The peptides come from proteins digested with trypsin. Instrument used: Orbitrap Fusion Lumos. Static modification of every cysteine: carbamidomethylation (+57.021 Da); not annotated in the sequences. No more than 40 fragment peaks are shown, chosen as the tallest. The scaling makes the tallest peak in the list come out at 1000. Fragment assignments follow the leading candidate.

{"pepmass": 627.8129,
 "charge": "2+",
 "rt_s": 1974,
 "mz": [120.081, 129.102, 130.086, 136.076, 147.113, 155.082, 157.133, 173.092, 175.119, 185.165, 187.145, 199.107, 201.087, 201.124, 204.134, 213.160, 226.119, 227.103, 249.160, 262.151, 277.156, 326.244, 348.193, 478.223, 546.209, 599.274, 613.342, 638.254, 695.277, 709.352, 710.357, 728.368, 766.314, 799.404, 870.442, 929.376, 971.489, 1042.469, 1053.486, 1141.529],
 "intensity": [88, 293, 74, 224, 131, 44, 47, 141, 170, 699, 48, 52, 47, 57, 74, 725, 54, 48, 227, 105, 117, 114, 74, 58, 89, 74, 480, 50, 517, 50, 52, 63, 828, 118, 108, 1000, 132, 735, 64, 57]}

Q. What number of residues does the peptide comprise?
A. Residues: 11.

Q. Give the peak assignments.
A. 136.076 (Imm-Y); 175.119 (y1); 185.165 (a2); 213.160 (b2); 249.160 (int IY-CO); 262.151 (y2); 277.156 (int IY); 326.244 (b3); 348.193 (int IYA); 478.223 (y4); 638.254 (y5); 695.277 (y6); 766.314 (y7); 929.376 (y8); 1042.469 (y9); 1141.529 (y10)

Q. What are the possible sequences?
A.
- LVIYAGCSESR: 0.99
Probably co-isolated: VLATAADPNLGGR, charge 2, m/z 627.84; its peaks: 613.342 (y6); 728.368 (y7); 799.404 (y8); 870.442 (y9); 971.489 (y10)